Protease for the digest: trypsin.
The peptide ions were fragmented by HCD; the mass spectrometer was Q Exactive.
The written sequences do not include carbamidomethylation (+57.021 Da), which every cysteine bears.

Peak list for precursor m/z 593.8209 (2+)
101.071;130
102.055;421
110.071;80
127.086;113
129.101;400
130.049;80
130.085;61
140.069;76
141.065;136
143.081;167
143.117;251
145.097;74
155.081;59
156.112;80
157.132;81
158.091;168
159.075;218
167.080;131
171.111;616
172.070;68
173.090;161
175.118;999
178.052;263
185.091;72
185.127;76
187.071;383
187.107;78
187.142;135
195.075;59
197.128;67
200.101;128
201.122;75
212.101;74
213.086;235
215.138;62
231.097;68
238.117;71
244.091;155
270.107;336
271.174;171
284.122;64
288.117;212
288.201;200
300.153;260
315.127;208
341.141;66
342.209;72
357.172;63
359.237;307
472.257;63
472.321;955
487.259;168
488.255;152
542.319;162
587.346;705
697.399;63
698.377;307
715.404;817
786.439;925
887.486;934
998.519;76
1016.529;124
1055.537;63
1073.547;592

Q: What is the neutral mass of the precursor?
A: Applying (m/z − 1.00728) × 2 yields 1185.627 Da.

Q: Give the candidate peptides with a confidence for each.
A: LGETAQDLALR
Reliability: secure

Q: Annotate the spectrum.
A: immonium Q = 101.071, immonium E = 102.055, a2 = 143.117, internal TA-CO = 145.097, internal TA-H2O = 155.081, internal LA-CO = 157.132, y1-NH3 = 158.091, internal GE-CO = 159.075, b2 = 171.111, internal TA = 173.090, y1 = 175.118, internal LA = 185.127, internal GE = 187.071, internal AQ = 200.101, internal ET-H2O = 213.086, internal ET = 231.097, internal QD = 244.091, internal GET-H2O = 270.107, y2-NH3 = 271.174, internal GET = 288.117, y2 = 288.201, b3 = 300.153, internal AQD = 315.127, y3-NH3 = 342.209, internal QDL = 357.172, y3 = 359.237, y4 = 472.321, y5 = 587.346, y6-H2O = 697.399, y6-NH3 = 698.377, y6 = 715.404, y7 = 786.439, y8 = 887.486, y9-H2O = 998.519, y9 = 1016.529, y10-H2O = 1055.537, y10 = 1073.547

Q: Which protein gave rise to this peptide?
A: Heparin-binding hemagglutinin (SCO4199, Q9FCH0), residues 93 to 103.